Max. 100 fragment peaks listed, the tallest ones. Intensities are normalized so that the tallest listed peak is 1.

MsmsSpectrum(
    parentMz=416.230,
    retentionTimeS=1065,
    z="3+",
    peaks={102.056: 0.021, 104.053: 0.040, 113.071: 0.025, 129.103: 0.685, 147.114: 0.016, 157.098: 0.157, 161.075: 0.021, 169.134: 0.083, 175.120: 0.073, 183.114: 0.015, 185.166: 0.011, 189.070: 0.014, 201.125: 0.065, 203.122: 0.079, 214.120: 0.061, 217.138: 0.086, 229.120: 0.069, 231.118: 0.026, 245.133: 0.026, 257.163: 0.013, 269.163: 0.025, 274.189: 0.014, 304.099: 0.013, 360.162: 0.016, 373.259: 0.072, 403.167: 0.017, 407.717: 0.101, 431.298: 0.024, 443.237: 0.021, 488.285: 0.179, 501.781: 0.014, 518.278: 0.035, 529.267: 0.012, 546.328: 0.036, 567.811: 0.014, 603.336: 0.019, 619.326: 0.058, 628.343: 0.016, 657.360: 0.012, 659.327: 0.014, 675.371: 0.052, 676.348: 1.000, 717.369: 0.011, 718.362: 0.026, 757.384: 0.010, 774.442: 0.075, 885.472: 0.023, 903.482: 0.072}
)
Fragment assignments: immonium E 102.056; immonium M 104.053; y1-H2O 129.103; y1 147.114; a2 217.138; b2 245.133; y4 431.298; y8-H2O^2 443.237; y9^2 501.781; y5 546.328; y6-H2O 657.360; y6 675.371; y7 774.442; y8-H2O 885.472; y8 903.482
Candidate sequences:
* IMVEVEN(deam)GKVK 90%
Modifications: deamidation on N7; Molecular formula: C54H95N13O18S; Calculated mass: 1245.6639 Da; Explained intensity: 34%; Cleavages seen: 7 of 10; Precursor neutral mass: 1245.668 Da; Order not fixed by the main ion series: I1-M2, G8-V10

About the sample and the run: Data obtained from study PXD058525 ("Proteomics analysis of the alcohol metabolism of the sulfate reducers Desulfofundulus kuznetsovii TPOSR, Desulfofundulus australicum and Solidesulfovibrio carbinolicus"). Sample details: material: cells; genotype: wild type; treatment: electron donor: methanol; dose: 20 mM; medium: sulfate basal medium with cobalt and vitamin B12; time: mid-exponential phase. Protease used: trypsin. Instrument: Orbitrap Exploris 480 (fragmentation by HCD).